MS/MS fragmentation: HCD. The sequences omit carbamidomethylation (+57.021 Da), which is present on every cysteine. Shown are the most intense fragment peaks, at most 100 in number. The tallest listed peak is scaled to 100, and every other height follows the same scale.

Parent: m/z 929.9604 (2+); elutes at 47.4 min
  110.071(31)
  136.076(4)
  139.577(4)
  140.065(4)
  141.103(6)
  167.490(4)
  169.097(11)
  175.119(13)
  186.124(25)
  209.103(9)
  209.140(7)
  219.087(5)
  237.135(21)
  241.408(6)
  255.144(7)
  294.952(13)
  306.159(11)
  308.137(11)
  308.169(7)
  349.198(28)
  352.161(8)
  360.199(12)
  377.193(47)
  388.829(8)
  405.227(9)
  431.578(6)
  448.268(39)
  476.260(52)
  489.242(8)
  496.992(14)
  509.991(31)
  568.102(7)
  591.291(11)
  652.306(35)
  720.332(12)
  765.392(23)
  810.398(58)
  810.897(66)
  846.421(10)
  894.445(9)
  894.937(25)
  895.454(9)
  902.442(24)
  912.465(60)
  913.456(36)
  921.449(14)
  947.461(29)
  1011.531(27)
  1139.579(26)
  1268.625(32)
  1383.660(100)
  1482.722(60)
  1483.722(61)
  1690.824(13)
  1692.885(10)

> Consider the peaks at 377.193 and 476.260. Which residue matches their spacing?
The observed gap, 99.067, agrees with the residue mass of valine (V), 99.068.

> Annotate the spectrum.
y1 (175.12); y3 (360.20); y4 (489.24); y5 (652.31); y6 (765.39); y7 (912.47); y8 (1011.53); y9 (1139.58); y10 (1268.63); y11 (1383.66); y12 (1482.72); y13++ (810.40); y14 (1690.82); y15++ (894.45); b2 (169.10); b4 (377.19); b5 (476.26); b6 (591.29); b7 (720.33); b9 (947.46); a2 (141.10); a4 (349.20); a5 (448.27); prec-NH3++ (921.45); int. AH (209.10); int. HV-CO (209.14); int. HV (237.14); int. PAH (306.16); int. HVD (352.16); int. PAHV (405.23); H immonium (110.07); Y immonium (136.08); y13++ isotope (810.90); y12 isotope (1483.72)

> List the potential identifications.
APAHVDEQVFLYENAR, probability 99%

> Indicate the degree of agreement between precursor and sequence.
The calculated value is m/z 929.9578, and the resulting error is +2.8 ppm.

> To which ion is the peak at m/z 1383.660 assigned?
What appears at m/z 1383.660 is y11, namely the last 11 residues (DEQVFLYENAR), charge 1+.

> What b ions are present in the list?
b2, b4, b5, b6, b7 and b9.